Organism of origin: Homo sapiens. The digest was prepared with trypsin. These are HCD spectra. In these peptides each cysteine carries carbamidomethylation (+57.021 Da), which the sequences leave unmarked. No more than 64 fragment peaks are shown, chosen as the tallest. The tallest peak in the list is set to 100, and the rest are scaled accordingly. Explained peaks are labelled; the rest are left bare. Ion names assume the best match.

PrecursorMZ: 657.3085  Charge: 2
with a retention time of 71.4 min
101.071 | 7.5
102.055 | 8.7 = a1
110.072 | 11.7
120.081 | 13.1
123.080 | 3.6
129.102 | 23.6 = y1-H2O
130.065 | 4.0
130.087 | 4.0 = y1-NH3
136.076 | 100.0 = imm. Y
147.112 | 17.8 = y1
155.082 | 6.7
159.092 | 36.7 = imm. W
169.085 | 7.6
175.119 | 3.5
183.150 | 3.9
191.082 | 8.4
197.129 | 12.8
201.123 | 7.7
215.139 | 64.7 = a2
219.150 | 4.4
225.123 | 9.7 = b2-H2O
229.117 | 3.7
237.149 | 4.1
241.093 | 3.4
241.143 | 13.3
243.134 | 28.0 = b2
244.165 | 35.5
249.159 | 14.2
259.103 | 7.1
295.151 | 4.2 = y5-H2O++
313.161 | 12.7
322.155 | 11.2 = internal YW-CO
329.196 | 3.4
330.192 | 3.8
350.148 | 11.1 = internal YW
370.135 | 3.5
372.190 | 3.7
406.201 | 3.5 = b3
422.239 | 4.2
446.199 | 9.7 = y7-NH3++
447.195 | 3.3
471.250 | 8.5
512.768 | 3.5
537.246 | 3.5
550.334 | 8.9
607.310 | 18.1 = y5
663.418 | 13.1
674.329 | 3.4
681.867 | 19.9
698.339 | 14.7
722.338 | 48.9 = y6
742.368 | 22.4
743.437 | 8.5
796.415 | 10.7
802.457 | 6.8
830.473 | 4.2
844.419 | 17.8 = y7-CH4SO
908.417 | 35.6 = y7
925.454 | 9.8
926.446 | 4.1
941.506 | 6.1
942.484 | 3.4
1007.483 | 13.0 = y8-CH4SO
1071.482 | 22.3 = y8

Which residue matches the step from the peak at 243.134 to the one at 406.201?
A difference of 163.067 is observed; it matches tyrosine (Y), residue mass 163.063.

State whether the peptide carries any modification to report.
Yes, oxidation on M7.

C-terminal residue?
The residue is lysine (K).

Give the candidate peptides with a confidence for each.
1. ELYWDAM(+15.99)LEK (0.99)

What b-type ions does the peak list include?
b2 and b3.

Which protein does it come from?
Zinc finger protein 446 (ZNF446, Q9NWS9), residues 221 to 230.

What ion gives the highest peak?
The peak at m/z 136.076 is the ion imm. Y, which here means the immonium ion of tyrosine.